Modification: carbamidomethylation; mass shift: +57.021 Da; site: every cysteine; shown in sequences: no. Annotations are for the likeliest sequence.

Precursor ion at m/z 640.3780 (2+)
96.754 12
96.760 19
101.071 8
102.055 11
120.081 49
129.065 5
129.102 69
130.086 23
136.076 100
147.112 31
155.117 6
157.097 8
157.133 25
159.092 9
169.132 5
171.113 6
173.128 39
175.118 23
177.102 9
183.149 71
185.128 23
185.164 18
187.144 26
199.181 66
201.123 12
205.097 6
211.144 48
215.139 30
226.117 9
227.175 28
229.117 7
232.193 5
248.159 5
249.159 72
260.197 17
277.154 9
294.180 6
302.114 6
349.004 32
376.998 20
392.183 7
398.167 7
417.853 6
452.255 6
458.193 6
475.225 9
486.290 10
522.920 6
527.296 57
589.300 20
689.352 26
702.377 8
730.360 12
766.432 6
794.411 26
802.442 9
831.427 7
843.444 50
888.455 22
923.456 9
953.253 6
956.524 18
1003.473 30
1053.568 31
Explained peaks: 147.11 is y1 +K | 260.20 is y2 +L | 486.29 is y4 +PE | 730.36 is y6 +DE | 843.44 is y7 +L | 956.52 is y8 +L | 1053.57 is y9 +P | 527.30 is y9^2 | 227.18 is b2 +II | 129.10 is y1-H2O | 130.09 is y1-NH3 | 199.18 is a2 | 102.06 is imm(E)
Proposed peptide: IIPLLDEPELK, very strong, 99%
PTMs: none
Molecular formula: C60H102N12O18
Calculated mass: 1278.7435 Da
Error: -1.6 ppm
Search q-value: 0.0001
Source protein: Aminopeptidase (TRIADDRAFT_35766, B3RU54)

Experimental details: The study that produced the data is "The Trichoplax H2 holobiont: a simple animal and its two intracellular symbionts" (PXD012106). Organism: Trichoplax sp. H2. The sample: material: whole animals. Digested with trypsin. The mass spectrometer used was Q Exactive, with HCD as the fragmentation method.